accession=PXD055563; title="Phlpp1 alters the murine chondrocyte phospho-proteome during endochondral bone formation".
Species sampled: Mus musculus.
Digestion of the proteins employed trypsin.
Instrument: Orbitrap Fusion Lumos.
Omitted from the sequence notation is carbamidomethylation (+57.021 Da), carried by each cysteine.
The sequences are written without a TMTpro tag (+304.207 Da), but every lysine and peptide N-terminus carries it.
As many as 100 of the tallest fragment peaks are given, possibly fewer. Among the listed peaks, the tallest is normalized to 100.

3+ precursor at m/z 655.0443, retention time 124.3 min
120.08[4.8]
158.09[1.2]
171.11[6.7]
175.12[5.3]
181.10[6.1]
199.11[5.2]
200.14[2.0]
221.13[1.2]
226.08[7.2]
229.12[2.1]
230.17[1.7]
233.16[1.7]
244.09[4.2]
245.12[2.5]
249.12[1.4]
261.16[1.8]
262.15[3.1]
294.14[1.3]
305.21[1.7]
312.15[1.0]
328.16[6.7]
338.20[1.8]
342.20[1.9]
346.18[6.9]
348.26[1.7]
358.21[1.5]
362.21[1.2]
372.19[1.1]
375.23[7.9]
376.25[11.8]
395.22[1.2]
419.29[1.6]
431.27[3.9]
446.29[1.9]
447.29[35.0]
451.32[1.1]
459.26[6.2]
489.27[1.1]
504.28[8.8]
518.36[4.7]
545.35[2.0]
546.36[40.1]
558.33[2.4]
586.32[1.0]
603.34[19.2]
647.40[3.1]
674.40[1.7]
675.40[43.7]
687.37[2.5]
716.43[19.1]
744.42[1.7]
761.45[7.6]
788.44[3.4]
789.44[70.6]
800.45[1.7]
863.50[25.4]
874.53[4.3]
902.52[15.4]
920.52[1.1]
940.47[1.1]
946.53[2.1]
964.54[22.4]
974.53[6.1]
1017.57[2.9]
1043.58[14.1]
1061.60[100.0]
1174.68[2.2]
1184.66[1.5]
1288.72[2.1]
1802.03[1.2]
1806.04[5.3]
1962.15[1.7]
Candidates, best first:
1. AAVENLPTFLVELSR (99%)
Modified residues: only the fixed ones | Elemental formula: C83[13C]7H148N20[15N]2O26 | Matched intensity: 92% | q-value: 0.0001 | From protein: Importin subunit beta-1 (Kpnb1, P70168) | Location: 28-42 | Order not shown by the fragments: none
Fragment ions:
Imm-F 120.08
y1-17 158.09
internal-AV 171.11
y1 175.12
internal-PT-18 181.10
internal-PT 199.11
internal-TF-28 221.13
internal-EN-18 226.08
internal-VE 229.12
internal-FL-28 233.16
internal-EN 244.09
y2-17 245.12
internal-TF 249.12
internal-FL 261.16
y2 262.15
tag ion 305.21
internal-PTF-18 328.16
internal-LVE 342.20
internal-PTF 346.18
a1 348.26
y3-17 358.21
internal-TFL 362.21
y3 375.23
b1 376.25
a2 419.29
b2 447.29
internal-LPTF 459.26
internal-FLVE 489.27
y4 504.28
a3 518.36
b3 546.36
internal-PTFLV 558.33
y5-17 586.32
y5 603.34
a4 647.40
b4 675.40
internal-PTFLVE 687.37
y6 716.43
a5 761.45
b5 789.44
y7 863.50
a6 874.53
b6 902.52
y8-18 946.53
y8 964.54
y9-18 1043.58
y9 1061.60
y10 1174.68
y11 1288.72